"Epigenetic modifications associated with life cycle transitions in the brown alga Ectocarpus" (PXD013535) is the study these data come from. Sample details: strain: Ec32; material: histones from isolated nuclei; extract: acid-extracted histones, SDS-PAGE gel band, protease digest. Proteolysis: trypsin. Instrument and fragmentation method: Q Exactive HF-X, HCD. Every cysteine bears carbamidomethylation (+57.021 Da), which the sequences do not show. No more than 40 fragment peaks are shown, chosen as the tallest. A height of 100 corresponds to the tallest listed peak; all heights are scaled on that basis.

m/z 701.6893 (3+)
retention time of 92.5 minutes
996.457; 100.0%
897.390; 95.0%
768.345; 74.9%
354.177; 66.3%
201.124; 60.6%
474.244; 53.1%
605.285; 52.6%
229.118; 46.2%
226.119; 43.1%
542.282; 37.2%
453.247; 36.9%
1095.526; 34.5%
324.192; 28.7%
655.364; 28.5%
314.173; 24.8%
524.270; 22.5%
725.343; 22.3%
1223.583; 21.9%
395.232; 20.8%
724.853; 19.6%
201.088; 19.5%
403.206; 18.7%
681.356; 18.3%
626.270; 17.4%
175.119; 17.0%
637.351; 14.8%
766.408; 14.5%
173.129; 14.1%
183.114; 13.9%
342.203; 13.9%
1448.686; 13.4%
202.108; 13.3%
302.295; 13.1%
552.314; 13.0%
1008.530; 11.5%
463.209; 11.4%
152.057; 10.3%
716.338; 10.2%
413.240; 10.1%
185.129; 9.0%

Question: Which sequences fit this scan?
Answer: EVLAEIPQQVVEYMANNR - 99%

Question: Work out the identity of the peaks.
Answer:
| m/z | ion |
|---|---|
| 175.119 | y1 |
| 185.129 | int LA |
| 201.088 | int AE |
| 201.124 | a2 |
| 202.108 | y3++ |
| 226.119 | int PQ |
| 229.118 | b2 |
| 314.173 | int LAE |
| 324.192 | b3-H2O |
| 342.203 | b3 |
| 354.177 | int PQQ |
| 395.232 | b4-H2O |
| 403.206 | y3 |
| 413.240 | b4 |
| 453.247 | int PQQV |
| 474.244 | y4 |
| 524.270 | b5-H2O |
| 542.282 | b5 |
| 552.314 | int PQQVV |
| 605.285 | y5 |
| 637.351 | b6-H2O |
| 655.364 | b6 |
| 681.356 | int PQQVVE |
| 716.338 | y12-NH3++ |
| 724.853 | y12++ |
| 768.345 | y6 |
| 897.390 | y7 |
| 996.457 | y8 |
| 1008.530 | b9 |
| 1095.526 | y9 |
| 1223.583 | y10 |
| 1448.686 | y12 |